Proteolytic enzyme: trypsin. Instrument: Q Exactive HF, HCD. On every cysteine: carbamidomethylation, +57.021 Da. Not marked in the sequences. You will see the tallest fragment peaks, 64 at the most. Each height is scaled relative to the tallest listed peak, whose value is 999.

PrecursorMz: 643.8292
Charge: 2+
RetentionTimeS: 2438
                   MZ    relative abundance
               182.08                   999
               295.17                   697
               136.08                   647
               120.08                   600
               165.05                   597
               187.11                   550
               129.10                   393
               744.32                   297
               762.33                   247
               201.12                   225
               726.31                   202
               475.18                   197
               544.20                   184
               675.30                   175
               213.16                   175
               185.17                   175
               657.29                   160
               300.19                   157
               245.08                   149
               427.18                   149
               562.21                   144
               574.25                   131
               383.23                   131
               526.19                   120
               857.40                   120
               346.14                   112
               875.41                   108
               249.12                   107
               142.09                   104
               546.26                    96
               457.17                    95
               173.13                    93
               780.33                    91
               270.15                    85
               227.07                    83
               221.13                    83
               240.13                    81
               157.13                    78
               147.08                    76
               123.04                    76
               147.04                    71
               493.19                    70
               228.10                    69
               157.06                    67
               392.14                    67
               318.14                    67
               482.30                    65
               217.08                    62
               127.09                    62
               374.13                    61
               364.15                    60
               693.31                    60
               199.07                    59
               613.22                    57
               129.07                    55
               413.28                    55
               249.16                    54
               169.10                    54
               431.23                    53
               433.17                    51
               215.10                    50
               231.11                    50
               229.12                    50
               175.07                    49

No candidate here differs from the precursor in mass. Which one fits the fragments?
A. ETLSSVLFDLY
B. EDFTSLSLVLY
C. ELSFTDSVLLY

B: EDFTSLSLVLY. Counting the matched b and y ions gives 2 for A, 7 for B and 4 for C.

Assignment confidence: almost certain
Peak assignments:
| m/z | ion |
|---|---|
| 120.08 | Imm-F |
| 136.08 | Imm-Y |
| 173.13 | int SL-CO |
| 182.08 | y1 |
| 185.17 | int LV-CO |
| 201.12 | int SL |
| 213.16 | int LV |
| 217.08 | a2 |
| 221.13 | int FT-CO |
| 227.07 | b2-H2O |
| 231.11 | int FT-H2O |
| 245.08 | b2 |
| 249.12 | int FT |
| 295.17 | y2 |
| 300.19 | int SLV |
| 364.15 | a3 |
| 374.13 | b3-H2O |
| 392.14 | b3 |
| 413.28 | int LSLV |
| 475.18 | b4-H2O |
| 493.19 | b4 |
| 562.21 | b5-H2O |
| 675.30 | b6-H2O |
| 693.31 | b6 |
| 762.33 | b7-H2O |
| 780.33 | b7 |
| 875.41 | b8-H2O |